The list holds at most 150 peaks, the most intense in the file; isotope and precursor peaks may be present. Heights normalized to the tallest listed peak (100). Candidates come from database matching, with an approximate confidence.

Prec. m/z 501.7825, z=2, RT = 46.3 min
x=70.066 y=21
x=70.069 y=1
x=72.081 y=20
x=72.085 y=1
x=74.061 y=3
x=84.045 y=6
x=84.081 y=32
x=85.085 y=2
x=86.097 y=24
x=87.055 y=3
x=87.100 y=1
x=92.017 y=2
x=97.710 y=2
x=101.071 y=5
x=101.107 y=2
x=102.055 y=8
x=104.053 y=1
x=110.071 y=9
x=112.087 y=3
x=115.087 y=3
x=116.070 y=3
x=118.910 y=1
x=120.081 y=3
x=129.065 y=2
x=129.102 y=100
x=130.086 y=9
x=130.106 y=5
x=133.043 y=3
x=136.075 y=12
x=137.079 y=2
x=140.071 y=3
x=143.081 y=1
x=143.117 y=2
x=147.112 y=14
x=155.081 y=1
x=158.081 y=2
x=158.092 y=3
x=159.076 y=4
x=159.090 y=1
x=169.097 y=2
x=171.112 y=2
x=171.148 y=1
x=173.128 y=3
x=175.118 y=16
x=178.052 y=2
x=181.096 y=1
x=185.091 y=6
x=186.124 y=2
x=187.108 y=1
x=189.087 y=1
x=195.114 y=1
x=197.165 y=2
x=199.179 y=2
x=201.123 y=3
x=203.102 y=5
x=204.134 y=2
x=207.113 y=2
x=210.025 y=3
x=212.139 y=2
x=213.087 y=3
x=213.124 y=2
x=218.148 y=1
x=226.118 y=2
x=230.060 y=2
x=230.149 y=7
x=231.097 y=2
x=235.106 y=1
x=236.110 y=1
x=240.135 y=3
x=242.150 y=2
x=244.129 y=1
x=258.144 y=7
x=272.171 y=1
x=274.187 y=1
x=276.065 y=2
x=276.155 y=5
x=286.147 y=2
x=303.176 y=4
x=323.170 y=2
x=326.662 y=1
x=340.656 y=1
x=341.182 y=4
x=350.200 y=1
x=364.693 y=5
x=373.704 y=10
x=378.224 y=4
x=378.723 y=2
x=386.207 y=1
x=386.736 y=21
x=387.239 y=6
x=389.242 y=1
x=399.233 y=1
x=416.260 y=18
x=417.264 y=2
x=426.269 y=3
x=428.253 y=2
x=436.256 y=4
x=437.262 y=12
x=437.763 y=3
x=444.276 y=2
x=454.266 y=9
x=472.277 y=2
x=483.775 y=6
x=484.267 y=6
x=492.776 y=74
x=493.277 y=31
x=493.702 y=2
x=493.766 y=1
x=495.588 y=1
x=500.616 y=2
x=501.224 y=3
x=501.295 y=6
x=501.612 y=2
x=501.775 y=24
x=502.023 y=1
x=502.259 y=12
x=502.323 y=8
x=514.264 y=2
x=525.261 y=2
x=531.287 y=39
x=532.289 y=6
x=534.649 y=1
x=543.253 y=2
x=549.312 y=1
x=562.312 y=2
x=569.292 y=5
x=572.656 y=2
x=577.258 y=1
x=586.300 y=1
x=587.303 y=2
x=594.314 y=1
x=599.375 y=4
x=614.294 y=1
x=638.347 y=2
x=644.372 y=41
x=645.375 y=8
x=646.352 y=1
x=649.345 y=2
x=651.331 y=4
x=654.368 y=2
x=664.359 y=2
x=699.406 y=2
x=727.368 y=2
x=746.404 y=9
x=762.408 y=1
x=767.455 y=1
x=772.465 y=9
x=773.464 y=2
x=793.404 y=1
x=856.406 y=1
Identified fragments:
- 175.118: y1
- 303.176: y2
- 416.260: y3
- 531.287: y4
- 644.372: y5
- 772.465: y6
- 386.736: y6(2+)
- 437.262: y7(2+)
- 231.097: b2
- 472.277: b4
- 587.303: b5
- 158.092: y1-17
- 286.147: y2-17
- 399.233: y3-17
- 514.264: y4-17
- 378.224: y6-17(2+)
- 428.253: y7-18(2+)
- 213.087: b2-18
- 341.182: b3-18
- 454.266: b4-18
- 569.292: b5-18
- 102.055: a1
- 203.102: a2
- 492.776: p-18(2+)
- 212.139: int TK-18
- 230.149: int TK
- 242.150: int LQ
- 74.061: imm T
- 84.045: imm E-18
- 84.081: imm K-17
- 86.097: imm L/I
- 101.071: imm Q
- 101.107: imm K
- 112.087: imm R-17
- 85.085: imm K-17+i
- 87.100: imm L/I+i
- 378.723: y6-17(2+)+i
- 387.239: y6(2+)+i
- 417.264: y3+i
- 437.763: y7(2+)+i
- 493.277: p-18(2+)+i
- 532.289: y4+i
- 645.375: y5+i
- 773.464: y6+i
Proposed sequence: ETKLDLQR (75%); or ETKLDIQR (20%)
Observed mass: 1001.550 Da

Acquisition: Species in the dataset: Homo sapiens and Mus musculus. For digestion, trypsin was used. For these measurements the instrument was Q Exactive.